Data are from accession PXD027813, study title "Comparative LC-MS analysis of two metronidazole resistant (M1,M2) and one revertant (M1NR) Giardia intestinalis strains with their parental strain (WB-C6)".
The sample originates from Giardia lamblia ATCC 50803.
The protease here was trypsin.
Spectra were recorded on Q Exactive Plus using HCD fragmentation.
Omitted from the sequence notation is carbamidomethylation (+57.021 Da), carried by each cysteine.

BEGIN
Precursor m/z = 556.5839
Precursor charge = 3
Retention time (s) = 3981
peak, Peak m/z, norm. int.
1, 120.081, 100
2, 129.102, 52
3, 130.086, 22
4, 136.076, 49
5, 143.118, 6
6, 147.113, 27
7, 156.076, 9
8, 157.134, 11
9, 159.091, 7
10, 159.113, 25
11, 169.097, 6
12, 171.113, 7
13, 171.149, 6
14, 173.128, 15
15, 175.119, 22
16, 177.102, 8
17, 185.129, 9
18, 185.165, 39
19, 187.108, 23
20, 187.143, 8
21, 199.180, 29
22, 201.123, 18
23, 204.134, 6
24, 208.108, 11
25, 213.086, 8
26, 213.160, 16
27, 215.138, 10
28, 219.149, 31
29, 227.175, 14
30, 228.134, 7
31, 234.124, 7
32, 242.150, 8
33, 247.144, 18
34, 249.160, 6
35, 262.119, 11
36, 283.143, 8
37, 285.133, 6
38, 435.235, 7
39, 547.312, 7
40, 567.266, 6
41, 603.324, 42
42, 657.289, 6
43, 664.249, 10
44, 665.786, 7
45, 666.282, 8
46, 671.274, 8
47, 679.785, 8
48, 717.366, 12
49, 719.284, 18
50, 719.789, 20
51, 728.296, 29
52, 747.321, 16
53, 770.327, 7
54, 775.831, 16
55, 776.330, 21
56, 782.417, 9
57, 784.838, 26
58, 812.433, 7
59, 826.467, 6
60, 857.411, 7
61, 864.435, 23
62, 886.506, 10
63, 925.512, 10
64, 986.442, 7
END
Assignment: VLNSYWVAQDGSYK and a calcium ion in place of two protons (+37.947 Da), position not fixed by the fragments (0.40) or none of these (0.60)
Marked peaks:
y1+ 147.11
y11++ 671.27
y12++ 728.30
y13++ 784.84
b2+ 213.16
y1-H2O+ 129.10
y1-NH3+ 130.09
y12-H2O++ 719.28
y12-NH3++ 719.79
y13-H2O++ 775.83
y13-NH3++ 776.33
a2+ 185.17
immonium Y 136.08
immonium W 159.09